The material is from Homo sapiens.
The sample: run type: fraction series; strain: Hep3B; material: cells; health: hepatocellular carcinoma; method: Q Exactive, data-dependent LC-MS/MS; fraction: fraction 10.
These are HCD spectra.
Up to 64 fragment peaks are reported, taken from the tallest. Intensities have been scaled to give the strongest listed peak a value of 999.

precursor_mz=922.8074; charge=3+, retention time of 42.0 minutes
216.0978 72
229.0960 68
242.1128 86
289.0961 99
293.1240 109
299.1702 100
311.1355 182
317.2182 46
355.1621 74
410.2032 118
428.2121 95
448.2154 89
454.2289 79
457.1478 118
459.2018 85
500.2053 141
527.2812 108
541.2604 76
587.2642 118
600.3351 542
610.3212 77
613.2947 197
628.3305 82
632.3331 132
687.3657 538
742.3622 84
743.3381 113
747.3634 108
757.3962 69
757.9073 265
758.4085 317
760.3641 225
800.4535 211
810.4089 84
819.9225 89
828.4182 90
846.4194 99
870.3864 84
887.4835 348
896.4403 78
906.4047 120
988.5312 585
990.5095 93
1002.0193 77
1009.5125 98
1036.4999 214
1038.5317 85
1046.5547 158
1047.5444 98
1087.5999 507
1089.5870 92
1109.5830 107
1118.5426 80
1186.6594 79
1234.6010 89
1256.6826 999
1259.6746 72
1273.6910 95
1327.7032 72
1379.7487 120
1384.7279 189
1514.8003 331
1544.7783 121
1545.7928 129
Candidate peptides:
- NEQQLFYISQPGSSVVTSLSPGEAVK selected as M+1, 90%
Modifications: none
Molecular formula: C122H193N31O42
Monoisotopic mass: 2764.3919 Da
Bonds covered: 14 of 25
From protein: Double-strand break repair protein MRE11 (MRE11, P49959)
Species: Homo sapiens
Stretches of unproven order: N1-Q4, Y7-I8, S9-Q10, P11-S13, P21-E23, A24-K26
What each peak is:
m/z 216.0978: a2
m/z 242.1128: int(PGS)
m/z 317.2182: y3
m/z 355.1621: int(PGEA)
m/z 428.2121: int(PGSSV)
m/z 454.2289: int(PGEAV)
m/z 500.2053: b4
m/z 527.2812: int(PGSSVV)
m/z 600.3351: y6
m/z 613.2947: b5
m/z 687.3657: y7
m/z 742.3622: b6-H2O
m/z 743.3381: b6-NH3
m/z 757.9073: y16^2
m/z 758.4085: y16^2 isotope
m/z 760.3641: b6
m/z 800.4535: y8
m/z 887.4835: y9
m/z 906.4047: b7-NH3
m/z 988.5312: y10
m/z 1036.4999: b8
m/z 1087.5999: y11
m/z 1186.6594: y12
m/z 1256.6826: y13-NH3
m/z 1273.6910: y13
m/z 1514.8003: y16